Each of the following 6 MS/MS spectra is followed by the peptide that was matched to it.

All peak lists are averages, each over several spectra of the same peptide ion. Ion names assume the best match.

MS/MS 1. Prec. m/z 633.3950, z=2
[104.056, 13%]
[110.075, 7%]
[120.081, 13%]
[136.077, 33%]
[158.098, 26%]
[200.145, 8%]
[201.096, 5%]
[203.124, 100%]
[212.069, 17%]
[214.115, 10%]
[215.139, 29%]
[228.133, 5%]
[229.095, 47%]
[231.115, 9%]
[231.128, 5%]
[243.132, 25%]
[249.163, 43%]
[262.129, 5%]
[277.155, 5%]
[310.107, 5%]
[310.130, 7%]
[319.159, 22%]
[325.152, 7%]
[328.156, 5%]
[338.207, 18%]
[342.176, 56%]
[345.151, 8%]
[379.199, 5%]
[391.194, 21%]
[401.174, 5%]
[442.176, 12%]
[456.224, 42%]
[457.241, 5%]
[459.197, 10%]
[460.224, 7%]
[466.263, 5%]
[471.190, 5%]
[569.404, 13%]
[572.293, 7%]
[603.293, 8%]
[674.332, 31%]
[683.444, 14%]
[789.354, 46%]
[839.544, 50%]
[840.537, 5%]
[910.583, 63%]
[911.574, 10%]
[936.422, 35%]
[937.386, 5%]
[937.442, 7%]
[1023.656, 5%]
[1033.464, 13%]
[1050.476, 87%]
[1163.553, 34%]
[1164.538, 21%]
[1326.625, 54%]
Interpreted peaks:
y5	569.404
y6	683.444
y8	839.544
y9	910.583
y10	1023.656
b2	243.132
b3-18	338.207
b5-18	466.263
a2	215.139
y8 iso1	840.537
y9 iso1	911.574
Candidate: EILAGVNPLLVK
Assignment confidence: probable, 90%

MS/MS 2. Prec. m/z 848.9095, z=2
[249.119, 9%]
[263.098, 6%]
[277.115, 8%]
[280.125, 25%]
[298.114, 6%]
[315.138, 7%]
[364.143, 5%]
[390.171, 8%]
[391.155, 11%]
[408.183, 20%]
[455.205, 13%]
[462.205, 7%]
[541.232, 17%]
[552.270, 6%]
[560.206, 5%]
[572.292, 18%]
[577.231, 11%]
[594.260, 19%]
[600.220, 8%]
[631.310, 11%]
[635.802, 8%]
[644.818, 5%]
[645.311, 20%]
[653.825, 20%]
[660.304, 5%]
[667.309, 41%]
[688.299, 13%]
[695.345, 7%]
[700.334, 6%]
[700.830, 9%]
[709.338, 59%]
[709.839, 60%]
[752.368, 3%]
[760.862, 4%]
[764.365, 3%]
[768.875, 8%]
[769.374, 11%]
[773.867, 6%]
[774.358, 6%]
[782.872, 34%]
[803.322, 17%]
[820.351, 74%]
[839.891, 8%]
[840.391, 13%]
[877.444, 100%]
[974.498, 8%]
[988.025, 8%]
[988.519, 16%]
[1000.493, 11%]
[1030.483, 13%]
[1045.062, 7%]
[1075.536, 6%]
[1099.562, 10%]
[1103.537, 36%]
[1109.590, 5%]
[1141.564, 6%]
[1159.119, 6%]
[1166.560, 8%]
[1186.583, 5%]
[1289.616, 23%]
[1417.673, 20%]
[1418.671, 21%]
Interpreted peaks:
y2	280.125
y3	408.183
y4	594.260
y6	820.351
y8	1030.483
y9	1186.583
b2	277.115
b3	364.143
b5	667.309
b6	764.365
b7	877.444
b8	974.498
b9	1103.537
b9^2	552.270
b10	1289.616
b10^2	645.311
b11	1417.673
b11^2	709.338
b12^2	782.872
y2-17	263.098
y3-18	390.171
y3-17	391.155
y4-17	577.231
y6-17	803.322
b11-18^2	700.334
b11-17^2	700.830
b12-18^2	773.867
b12-17^2	774.358
a2	249.119
a9	1075.536
prec-18^2	839.891
prec-17^2	840.391
WQ internal	315.138
WQF internal	462.205
PEWQ internal	541.232
PEWQF internal	688.299
b11^2 iso1	709.839
b11 iso1	1418.671
Candidate: FESFRPLPEWQFN
Assignment confidence: secure, 99%

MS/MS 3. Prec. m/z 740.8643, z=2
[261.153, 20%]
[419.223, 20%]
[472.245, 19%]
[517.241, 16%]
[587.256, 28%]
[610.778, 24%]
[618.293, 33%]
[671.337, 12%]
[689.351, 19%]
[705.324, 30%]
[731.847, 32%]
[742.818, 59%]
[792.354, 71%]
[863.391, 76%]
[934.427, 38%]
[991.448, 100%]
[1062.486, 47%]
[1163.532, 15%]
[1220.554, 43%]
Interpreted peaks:
y5	618.293
y6	705.324
y7	792.354
y9	934.427
y10	991.448
y11	1062.486
y12	1163.532
y13	1220.554
y13^2	610.778
b2	261.153
b4	419.223
b8	689.351
b5-18	472.245
b8-18	671.337
prec-18^2	731.847
Candidate: FIGTAGAASSTMNPR
Assignment confidence: secure, 99%

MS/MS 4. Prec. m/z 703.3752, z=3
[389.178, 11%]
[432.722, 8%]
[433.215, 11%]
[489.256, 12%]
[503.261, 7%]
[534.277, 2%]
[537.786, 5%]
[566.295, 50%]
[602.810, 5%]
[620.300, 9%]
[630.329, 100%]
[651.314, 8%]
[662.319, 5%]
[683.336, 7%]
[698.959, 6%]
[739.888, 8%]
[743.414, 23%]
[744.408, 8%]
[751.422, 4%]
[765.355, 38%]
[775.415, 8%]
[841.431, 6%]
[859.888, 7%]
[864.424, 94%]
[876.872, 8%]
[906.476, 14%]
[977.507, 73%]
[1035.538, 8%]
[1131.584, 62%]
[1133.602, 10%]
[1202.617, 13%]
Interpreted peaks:
y6	630.329
y7	743.414
y8	906.476
b5	651.314
b6	765.355
b7	864.424
b7^2	432.722
b8	977.507
b8^2	489.256
b9^2	537.786
b10	1131.584
b10^2	566.295
b11	1202.617
b12^2	683.336
b13^2	739.888
PGAY internal	389.178
y7 iso1	744.408
Candidate: FRPSYNVLPGAYLPVGAMR
Assignment confidence: secure, 99%

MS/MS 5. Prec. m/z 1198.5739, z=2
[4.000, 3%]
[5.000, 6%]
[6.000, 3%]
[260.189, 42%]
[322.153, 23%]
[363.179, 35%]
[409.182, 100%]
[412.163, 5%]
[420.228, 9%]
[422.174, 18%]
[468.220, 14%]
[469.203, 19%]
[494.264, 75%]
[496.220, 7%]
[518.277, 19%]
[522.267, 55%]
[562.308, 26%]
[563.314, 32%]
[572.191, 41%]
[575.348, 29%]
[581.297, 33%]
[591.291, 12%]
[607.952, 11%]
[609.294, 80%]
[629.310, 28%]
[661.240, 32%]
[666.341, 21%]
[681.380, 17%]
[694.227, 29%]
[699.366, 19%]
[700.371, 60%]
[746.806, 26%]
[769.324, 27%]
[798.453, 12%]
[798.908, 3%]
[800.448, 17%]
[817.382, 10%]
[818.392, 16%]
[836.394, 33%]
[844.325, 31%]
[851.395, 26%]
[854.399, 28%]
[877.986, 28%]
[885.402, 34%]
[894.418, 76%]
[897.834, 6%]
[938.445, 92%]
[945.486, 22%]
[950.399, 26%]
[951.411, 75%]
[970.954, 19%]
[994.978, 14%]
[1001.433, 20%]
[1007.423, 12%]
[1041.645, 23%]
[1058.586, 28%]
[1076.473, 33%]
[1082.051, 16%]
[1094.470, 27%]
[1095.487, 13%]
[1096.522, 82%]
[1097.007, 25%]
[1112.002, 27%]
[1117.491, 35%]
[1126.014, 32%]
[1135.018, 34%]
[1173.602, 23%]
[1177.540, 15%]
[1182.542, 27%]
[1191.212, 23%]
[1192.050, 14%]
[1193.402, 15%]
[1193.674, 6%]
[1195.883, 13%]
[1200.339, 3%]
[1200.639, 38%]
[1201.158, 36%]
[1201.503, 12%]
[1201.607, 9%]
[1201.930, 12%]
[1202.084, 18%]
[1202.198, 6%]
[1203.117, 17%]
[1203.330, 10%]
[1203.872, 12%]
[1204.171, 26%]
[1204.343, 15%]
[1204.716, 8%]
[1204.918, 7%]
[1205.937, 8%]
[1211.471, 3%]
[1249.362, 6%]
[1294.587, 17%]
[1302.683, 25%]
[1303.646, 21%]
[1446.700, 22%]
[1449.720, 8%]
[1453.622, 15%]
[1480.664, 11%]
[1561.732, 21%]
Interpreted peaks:
y2	260.189
y5	562.308
y6	699.366
y7	798.453
y8	945.486
y9	1058.586
y10	1173.602
y11	1302.683
y13	1446.700
y14	1561.732
y16^2	894.418
y20^2	1096.522
b4	409.182
b5	522.267
b6	609.294
b9	950.399
b10	1007.423
b11	1094.470
y6-18	681.380
y16-18^2	885.402
b6-18	591.291
b8-18	817.382
b11-18	1076.473
a5	494.264
a6	581.297
b11 iso1	1095.487
y20^2 iso1	1097.007
Candidate: GFGFISPEDGSEDLFVHQSSIK
Assignment confidence: secure, 99%

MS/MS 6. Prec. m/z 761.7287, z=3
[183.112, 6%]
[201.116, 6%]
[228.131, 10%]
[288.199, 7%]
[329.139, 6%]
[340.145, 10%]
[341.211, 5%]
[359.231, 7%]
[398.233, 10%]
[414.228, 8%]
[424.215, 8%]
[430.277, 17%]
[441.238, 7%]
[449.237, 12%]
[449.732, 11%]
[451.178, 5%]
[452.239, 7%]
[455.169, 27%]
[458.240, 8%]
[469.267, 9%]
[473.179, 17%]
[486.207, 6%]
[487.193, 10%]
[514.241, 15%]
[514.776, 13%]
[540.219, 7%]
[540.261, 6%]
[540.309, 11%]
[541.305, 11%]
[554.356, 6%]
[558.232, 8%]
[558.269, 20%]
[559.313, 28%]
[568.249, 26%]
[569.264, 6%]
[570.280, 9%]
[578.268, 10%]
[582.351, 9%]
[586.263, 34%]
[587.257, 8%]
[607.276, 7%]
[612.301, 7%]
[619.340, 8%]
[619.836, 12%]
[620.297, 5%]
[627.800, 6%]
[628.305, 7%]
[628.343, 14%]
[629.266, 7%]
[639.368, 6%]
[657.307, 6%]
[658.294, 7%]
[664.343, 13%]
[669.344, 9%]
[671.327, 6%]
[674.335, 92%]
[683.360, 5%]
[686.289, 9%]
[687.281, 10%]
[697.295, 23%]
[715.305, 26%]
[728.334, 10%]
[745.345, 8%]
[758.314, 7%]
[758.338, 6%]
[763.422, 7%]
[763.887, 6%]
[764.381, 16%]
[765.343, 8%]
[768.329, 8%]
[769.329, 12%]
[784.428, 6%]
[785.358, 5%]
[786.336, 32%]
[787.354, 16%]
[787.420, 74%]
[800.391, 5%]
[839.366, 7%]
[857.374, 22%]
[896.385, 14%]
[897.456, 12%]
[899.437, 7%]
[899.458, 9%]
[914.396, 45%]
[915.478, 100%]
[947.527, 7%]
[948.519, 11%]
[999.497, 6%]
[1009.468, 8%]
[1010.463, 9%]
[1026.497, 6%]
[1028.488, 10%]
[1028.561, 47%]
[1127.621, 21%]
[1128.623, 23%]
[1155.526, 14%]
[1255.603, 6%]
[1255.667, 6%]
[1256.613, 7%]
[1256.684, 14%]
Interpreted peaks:
y2	288.199
y3	359.231
y4	430.277
y5	559.313
y6	674.335
y7	787.420
y8	915.478
y8^2	458.240
y9	1028.561
y9^2	514.776
y10	1127.621
y11	1256.684
b4	473.179
b5	586.263
b6	715.305
b7	786.336
b8	857.374
b9	914.396
b12	1255.603
y5-18	541.305
y6-17	657.307
y8-18	897.456
y8-18^2	449.237
y8-17^2	449.732
y11-18^2	619.836
b3-18	340.145
b4-18	455.169
b5-18	568.249
b6-18	697.295
b7-18	768.329
b8-18	839.366
b9-18	896.385
b10-18	1009.468
a2	201.116
a5	558.269
a7	758.338
EAAG internal	329.139
VIQ internal	341.211
QIDE internal	486.207
EDLE internal	487.193
b5 iso1	587.257
b10-18 iso1	1010.463
y10 iso1	1128.623
b12 iso1	1256.613
Candidate: EVEDLEAAGIQ[Deamidated]VIQIDEAALR
Assignment confidence: secure, 99%

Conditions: Sample source (organism): Zea mays. Fragmentation type: CID.